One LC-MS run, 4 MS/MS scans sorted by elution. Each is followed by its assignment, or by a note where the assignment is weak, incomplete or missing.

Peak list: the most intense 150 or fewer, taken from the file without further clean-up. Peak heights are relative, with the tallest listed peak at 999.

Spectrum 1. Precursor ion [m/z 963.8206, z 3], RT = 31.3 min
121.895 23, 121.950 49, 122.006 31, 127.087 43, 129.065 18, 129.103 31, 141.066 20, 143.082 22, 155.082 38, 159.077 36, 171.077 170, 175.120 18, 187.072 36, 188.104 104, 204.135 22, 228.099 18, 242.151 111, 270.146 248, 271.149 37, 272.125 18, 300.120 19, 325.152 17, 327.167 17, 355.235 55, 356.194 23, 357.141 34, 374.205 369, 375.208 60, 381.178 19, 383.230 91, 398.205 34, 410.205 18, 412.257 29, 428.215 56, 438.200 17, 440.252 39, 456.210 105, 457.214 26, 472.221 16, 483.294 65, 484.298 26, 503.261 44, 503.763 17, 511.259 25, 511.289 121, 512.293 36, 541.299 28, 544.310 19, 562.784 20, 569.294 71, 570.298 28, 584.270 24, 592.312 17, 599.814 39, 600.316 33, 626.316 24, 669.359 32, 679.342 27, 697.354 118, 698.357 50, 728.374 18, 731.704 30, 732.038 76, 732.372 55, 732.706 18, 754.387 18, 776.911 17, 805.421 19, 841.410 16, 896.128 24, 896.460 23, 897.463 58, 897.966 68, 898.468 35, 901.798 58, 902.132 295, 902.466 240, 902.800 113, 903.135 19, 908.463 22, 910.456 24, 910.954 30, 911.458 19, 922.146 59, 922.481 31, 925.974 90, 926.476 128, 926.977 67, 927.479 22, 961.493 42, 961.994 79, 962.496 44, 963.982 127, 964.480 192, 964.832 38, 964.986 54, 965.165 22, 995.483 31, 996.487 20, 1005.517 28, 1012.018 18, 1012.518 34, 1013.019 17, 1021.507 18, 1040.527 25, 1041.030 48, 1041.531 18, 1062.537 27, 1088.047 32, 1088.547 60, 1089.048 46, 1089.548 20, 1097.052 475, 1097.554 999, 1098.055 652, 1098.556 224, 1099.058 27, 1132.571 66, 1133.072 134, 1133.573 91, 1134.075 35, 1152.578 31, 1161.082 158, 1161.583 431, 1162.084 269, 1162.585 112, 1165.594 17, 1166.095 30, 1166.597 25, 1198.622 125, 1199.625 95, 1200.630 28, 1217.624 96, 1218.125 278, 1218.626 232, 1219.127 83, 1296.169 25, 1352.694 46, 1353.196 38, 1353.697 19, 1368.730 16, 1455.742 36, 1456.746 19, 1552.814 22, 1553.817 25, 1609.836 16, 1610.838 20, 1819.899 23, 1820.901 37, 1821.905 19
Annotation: 1097.554 y25 2+ M+1; 1098.055 y25 2+ M+2; 1097.052 y25 2+; 374.205 y4; 270.146 internal-P[Oxidation]GV; 1098.556 y25 2+ M+3; 1161.082 y27 2+; 1133.072 y26 2+ M+1; 926.476 y21 2+ M+1; 1198.622 y13; 511.289 internal-P[Oxidation]GVLGA; 697.354 b8; 242.151 internal-LGA; 456.210 b5; 1217.624 y28 2+; 1199.625 y13 M+1; 1133.573 y26 2+ M+2; 383.230 internal-P[Oxidation]GVL; 925.974 y21 2+; 961.994 y22 2+ M+1; 569.294 b6; 897.966 y20 2+ M+1; 926.977 y21 2+ M+2; 1132.571 y26 2+; 375.208 y4 M+1; 1088.547 y25-NH3 2+; 901.798 y31 3+; 897.463 y20 2+; 428.215 a5; 698.357 b8 M+1; 1041.030 y24 2+ M+1; 1089.048 y25-NH3 2+ M+1; 962.496 y22 2+ M+2; 961.493 y22 2+; 440.252 internal-P[Oxidation]GVLG; 599.814 y13 2+; 271.149 internal-P[Oxidation]GV M+1; 187.072 b2; 512.293 internal-P[Oxidation]GVLGA M+1; 159.077 a2; 898.468 y20 2+ M+2; 1134.075 y26 2+ M+3; 357.141 b4; 1012.518 y23 2+ M+1; 600.316 y13 2+ M+1; 669.359 y8-NH3; 1088.047 y25-H2O 2+; 129.103 y1-H2O; 1152.578 y27-NH3 2+; 570.298 b6 M+1; 1200.630 y13 M+2; 541.299 a6; 679.342 b8-H2O; 457.214 b5 M+1; 1040.527 y24 2+; 1553.817 y17 M+1; 626.316 b7; 356.194 y4-H2O; 927.479 y21 2+ M+3; 1552.814 y17; 204.135 y2; 1089.548 y25-NH3 2+ M+2; 1610.838 y18 M+1; 805.421 y18 2+; 544.310 y6; 300.120 b3; 228.099 internal-P[Oxidation]GG; 272.125 a3; 1021.507 b12-H2O; 1012.018 y23 2+; 1041.531 y24 2+ M+2; 776.911 y17 2+; 1013.019 y23 2+ M+2; 327.167 internal-TAGP; 438.200 b5-H2O; 1368.730 y15; 1609.836 y18
Leading candidate: GEP[Oxidation]GVLGAP[Oxidation]GTAGPSGPSGLP[Oxidation]GERGAAGIP[Oxidation]GGK (0.75)

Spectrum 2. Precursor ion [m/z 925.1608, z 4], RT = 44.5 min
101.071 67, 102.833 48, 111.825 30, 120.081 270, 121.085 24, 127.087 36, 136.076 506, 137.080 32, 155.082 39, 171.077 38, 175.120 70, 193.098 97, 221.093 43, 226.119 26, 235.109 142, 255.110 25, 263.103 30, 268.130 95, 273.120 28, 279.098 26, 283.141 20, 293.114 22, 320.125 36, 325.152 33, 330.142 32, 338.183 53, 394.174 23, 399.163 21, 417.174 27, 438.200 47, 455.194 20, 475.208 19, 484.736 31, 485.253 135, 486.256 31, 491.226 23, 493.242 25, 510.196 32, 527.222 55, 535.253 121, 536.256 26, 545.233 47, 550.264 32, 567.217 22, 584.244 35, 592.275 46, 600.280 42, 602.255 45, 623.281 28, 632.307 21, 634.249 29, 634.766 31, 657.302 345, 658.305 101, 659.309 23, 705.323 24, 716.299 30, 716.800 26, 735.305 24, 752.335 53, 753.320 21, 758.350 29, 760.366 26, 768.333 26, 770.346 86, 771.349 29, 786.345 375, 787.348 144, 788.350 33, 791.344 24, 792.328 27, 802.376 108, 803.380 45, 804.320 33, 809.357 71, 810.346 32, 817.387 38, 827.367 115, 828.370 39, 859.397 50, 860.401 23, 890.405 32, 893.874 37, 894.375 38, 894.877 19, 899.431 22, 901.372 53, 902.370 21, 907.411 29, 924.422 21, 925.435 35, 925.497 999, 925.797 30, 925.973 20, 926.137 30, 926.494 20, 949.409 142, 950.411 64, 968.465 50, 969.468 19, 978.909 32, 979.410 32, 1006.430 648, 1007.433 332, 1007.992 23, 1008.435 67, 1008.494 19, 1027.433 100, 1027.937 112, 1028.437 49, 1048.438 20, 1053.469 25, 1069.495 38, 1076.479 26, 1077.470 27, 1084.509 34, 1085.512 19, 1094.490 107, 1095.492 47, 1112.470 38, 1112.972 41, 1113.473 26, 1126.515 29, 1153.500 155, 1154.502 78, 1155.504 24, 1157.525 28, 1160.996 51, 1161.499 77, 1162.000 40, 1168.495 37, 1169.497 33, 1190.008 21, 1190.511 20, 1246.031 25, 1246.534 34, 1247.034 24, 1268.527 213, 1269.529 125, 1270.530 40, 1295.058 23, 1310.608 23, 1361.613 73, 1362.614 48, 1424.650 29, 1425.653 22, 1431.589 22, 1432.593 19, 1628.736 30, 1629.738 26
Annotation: 1006.430 y8; 136.076 imm Y; 786.345 y6; 657.302 y5; 1007.433 y8 M+1; 120.081 imm F; 1268.527 y10; 1153.500 y9; 787.348 y6 M+1; 949.409 y7; 235.109 internal-DF-CO; 485.253 y3; 1269.529 y10 M+1; 535.253 internal-P[Oxidation]GPP[Oxidation]GP; 827.367 b10; 1027.937 y19 2+ M+1; 1094.490 b13; 658.305 y5 M+1; 1027.433 y19 2+; 193.098 internal-GY-CO; 268.130 internal-GPP[Oxidation]; 770.346 b9; 1154.502 y9 M+1; 1161.499 y22 2+ M+1; 809.357 b10-H2O; 175.120 y1; 1008.435 y8 M+2; 101.071 imm Q; 950.411 y7 M+1; 527.222 b6-H2O; 338.183 y2; 752.335 b9-H2O; 1160.996 y22 2+; 1028.437 y19 2+ M+2; 545.233 b6; 1095.492 b13 M+1; 438.200 internal-P[Oxidation]GPP[Oxidation]G; 602.255 b7; 221.093 internal-GY; 600.280 y4; 1112.972 y21 2+ M+1; 1270.530 y10 M+2; 1162.000 y22 2+ M+2; 828.370 b10 M+1; 155.082 internal-GP; 171.077 internal-P[Oxidation]G; 1112.470 y21 2+; 894.375 y16 2+ M+1; 893.874 y16 2+; 127.087 internal-GP-CO; 320.125 internal-DFG; 584.244 b7-H2O; 1246.534 y24 2+ M+1; 325.152 internal-GPP[Oxidation]G; 788.350 y6 M+2; 137.080 imm Y M+1; 330.142 b4; 810.346 b10-NH3; 979.410 y18 2+ M+1; 978.909 y18 2+; 486.256 y3 M+1; 634.766 y10 2+; 716.299 y11 2+; 263.103 internal-DF; 771.349 b9 M+1; 273.120 b3; 1077.470 b13-NH3; 417.174 b5; 716.800 y11 2+ M+1; 1076.479 b13-H2O; 536.256 internal-P[Oxidation]GPP[Oxidation]GP M+1; 1113.473 y21 2+ M+2; 768.333 y6-H2O; 226.119 internal-GPA; 279.098 internal-YD; 1246.031 y24 2+; 255.110 b3-H2O; 493.242 internal-PAGPP[Oxidation]G; 121.085 imm F M+1; 1247.034 y24 2+ M+2; 1155.504 y9 M+2; 659.309 y5 M+2; 293.114 internal-YE; 1431.589 y11; 753.320 b9-NH3; 399.163 b5-H2O; 283.141 internal-QGP; 894.877 y16 2+ M+2; 1432.593 y11 M+1; 475.208 y7 2+
Leading candidate: GSQGSQGPAGPP[Oxidation]GP[Oxidation]P[Oxidation]GPP[Oxidation]GPP[Oxidation]GPSGGGYDFGYEGDFYR (0.20); alternatively GSQGSQGPAGPP[Oxidation]GPP[Oxidation]GP[Oxidation]P[Oxidation]GPP[Oxidation]GPSGGGYDFGYEGDFYR (0.15)
Same sequence; the site is what is uncertain.

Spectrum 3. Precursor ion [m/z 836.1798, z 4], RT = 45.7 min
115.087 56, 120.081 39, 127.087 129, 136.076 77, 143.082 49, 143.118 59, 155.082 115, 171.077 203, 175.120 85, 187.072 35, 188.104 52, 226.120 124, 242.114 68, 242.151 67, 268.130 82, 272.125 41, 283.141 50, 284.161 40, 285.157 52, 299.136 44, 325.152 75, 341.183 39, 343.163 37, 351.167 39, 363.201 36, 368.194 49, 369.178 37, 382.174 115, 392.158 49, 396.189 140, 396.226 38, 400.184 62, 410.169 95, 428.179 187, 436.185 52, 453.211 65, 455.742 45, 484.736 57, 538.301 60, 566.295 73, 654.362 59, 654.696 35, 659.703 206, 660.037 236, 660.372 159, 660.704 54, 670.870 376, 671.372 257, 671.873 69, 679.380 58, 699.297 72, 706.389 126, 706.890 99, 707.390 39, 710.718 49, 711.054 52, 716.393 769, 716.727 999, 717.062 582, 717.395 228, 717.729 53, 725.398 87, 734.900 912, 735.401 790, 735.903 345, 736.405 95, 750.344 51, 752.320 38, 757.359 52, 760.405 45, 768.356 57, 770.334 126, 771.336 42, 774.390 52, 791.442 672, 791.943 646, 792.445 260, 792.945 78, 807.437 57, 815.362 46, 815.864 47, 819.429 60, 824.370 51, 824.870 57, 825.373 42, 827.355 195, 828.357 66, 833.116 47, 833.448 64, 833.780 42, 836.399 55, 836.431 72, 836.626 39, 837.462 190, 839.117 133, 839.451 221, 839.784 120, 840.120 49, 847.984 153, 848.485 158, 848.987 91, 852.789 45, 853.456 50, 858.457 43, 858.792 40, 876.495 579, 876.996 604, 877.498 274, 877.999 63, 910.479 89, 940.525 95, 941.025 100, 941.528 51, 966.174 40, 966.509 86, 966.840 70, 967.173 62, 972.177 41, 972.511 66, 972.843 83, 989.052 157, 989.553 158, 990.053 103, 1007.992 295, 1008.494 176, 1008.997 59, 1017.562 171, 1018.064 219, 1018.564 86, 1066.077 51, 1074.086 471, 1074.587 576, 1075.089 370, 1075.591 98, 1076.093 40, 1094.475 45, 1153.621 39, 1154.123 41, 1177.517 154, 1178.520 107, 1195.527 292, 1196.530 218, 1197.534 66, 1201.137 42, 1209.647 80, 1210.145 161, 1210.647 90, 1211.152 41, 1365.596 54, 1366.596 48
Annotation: 716.727 y22 3+ M+1; 734.900 y15 2+; 735.401 y15 2+ M+1; 716.393 y22 3+; 791.442 y16 2+; 791.943 y16 2+ M+1; 876.996 y18 2+ M+1; 717.062 y22 3+ M+2; 876.495 y18 2+; 1074.587 y22 2+ M+1; 1074.086 y22 2+; 670.870 y13 2+; 1075.089 y22 2+ M+2; 735.903 y15 2+ M+2; 1195.527 b14; 877.498 y18 2+ M+2; 792.445 y16 2+ M+2; 671.372 y13 2+ M+1; 660.037 y20 3+ M+1; 717.395 y22 3+ M+3; 839.451 y26 3+ M+1; 1018.064 y21 2+ M+1; 1196.530 b14 M+1; 659.703 y20 3+; 171.077 internal-P[Oxidation]G; 827.355 b10; 428.179 b5; 1017.562 y21 2+; 1210.145 y25 2+ M+1; 660.372 y20 3+ M+2; 848.485 y17 2+ M+1; 989.553 y20 2+ M+1; 989.052 y20 2+; 1177.517 b14-H2O; 847.984 y17 2+; 396.189 internal-P[Oxidation]GPQ; 839.117 y26 3+; 127.087 a2; 770.334 b9; 706.389 y14 2+; 226.120 internal-PQ; 839.784 y26 3+ M+2; 155.082 b2; 1178.520 b14-H2O M+1; 990.053 y20 2+ M+2; 941.025 y19 2+ M+1; 706.890 y14 2+ M+1; 1075.591 y22 2+ M+3; 940.525 y19 2+; 410.169 b5-H2O; 736.405 y15 2+ M+3; 848.987 y17 2+ M+2; 1210.647 y25 2+ M+2; 1018.564 y21 2+ M+2; 175.120 y1; 972.843 y31 3+ M+2; 268.130 internal-GPP[Oxidation]; 1209.647 y25 2+; 792.945 y16 2+ M+3; 325.152 internal-GPP[Oxidation]G; 566.295 internal-P[Oxidation]GPQGL; 699.297 b8; 671.873 y13 2+ M+2; 242.114 b3; 242.151 internal-LGA; 1197.534 b14 M+2; 828.357 b10 M+1; 972.511 y31 3+ M+1; 453.211 internal-P[Oxidation]GPQG; 877.999 y18 2+ M+3; 400.184 a5; 1365.596 b16; 660.704 y20 3+ M+3; 757.359 y7-NH3; 774.390 y7; 941.528 y19 2+ M+2; 283.141 internal-GPQ; 840.120 y26 3+ M+3; 143.082 internal-P[Oxidation]G-CO; 1366.596 b16 M+1; 1094.475 b13; 299.136 b4; 771.336 b9 M+1; 972.177 y31 3+; 1211.152 y25 2+ M+3; 272.125 internal-P[Oxidation]GT; 284.161 internal-P[Oxidation]GI; 341.183 internal-GLP[Oxidation]G; 707.390 y14 2+ M+2; 396.226 internal-PQGL; 752.320 b9-H2O; 343.163 internal-P[Oxidation]GTA; 369.178 internal-PP[Oxidation]GT; 187.072 internal-GE
Leading candidate: GPSGEP[Oxidation]GTAGPP[Oxidation]GTP[Oxidation]GPQGLLGAP[Oxidation]GILGLP[Oxidation]GSRGER (0.70)

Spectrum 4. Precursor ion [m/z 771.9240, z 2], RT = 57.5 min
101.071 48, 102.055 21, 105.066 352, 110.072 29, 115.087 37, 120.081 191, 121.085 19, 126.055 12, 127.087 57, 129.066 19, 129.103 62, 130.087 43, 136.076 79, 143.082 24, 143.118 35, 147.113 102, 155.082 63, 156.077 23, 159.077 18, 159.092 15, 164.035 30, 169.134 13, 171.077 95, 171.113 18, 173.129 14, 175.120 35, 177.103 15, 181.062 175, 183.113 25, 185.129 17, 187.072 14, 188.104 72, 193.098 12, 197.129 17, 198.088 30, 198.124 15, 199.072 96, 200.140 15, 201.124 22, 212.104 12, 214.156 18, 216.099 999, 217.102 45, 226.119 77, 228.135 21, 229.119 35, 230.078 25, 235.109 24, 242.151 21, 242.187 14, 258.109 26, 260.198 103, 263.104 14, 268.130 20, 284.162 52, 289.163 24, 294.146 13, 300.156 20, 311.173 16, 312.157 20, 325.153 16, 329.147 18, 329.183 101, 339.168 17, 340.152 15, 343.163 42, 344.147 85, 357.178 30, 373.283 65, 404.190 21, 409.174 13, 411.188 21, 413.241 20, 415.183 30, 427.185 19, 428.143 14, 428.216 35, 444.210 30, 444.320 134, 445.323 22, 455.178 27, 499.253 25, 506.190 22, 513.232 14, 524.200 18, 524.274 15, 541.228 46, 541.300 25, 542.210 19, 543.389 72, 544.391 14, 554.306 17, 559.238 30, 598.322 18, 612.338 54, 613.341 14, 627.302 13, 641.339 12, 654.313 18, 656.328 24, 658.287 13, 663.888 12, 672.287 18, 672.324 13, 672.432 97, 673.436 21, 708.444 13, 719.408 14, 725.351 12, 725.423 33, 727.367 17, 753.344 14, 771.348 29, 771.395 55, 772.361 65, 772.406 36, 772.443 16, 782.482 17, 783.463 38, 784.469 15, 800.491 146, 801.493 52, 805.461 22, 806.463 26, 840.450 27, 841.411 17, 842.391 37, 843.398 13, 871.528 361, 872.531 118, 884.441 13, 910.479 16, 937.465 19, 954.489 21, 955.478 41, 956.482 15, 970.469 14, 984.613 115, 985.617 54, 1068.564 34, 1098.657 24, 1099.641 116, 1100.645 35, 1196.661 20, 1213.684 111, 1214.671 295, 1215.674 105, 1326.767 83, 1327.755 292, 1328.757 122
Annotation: 216.099 b2; 871.528 y8; 1214.671 y11; 1327.755 y12; 800.491 y7; 444.320 y4; 1328.757 y12 M+1; 872.531 y8 M+1; 1099.641 y10; 984.613 y9; 1215.674 y11 M+1; 260.198 y2; 147.113 y1; 329.183 b3; 672.432 y6; 199.072 b2-NH3; 344.147 internal-LDN[Deamidated]; 543.389 y5; 188.104 a2; 373.283 y3; 129.103 y1-H2O; 985.617 y9 M+1; 801.493 y7 M+1; 101.071 imm Q; 541.228 b5-H2O; 217.102 b2 M+1; 130.087 y1-NH3; 783.463 y7-NH3; 229.119 internal-LD; 143.118 internal-VA-CO; 1100.645 y10 M+1; 428.216 internal-N[Deamidated]LAQ; 444.210 b4; 198.088 b2-H2O; 559.238 b5; 415.183 internal-DN[Deamidated]LA; 357.178 internal-QLD; 258.109 internal-QE; 445.323 y4 M+1; 201.124 internal-LD-CO; 102.055 imm E; 673.436 y6 M+1; 242.151 internal-QL; 1196.661 y11-H2O; 413.241 internal-EVAL; 312.157 b3-NH3; 300.156 internal-N[Deamidated]LA; 427.185 b4-NH3; 542.210 b5-NH3; 171.113 internal-VA; 329.147 internal-AQE; 654.313 b6-H2O; 214.156 internal-QL-CO; 782.482 y7-H2O; 185.129 internal-LA; 311.173 b3-H2O; 784.469 y7-NH3 M+1; 242.187 y2-H2O; 544.391 y5 M+1; 719.408 y13-H2O 2+; 672.324 b6; 725.351 b7-H2O
Leading candidate: SQLDN[Deamidated]LAQEVALLK (0.99)
Modified residues: deamidation on N5
Share of listed intensity explained: 61%
Backbone bonds with an ion: 12 of 13
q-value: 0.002

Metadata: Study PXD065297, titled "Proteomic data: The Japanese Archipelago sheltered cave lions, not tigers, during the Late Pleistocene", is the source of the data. Recorded for this sample: organism: Panthera leo; material: bone; setting: modern museum specimen; extract: ammonium bicarbonate extraction, trypsin digestion. Enzyme used for proteolysis: trypsin. The peptide ions were fragmented by HCD; the mass spectrometer was Orbitrap Exploris 480.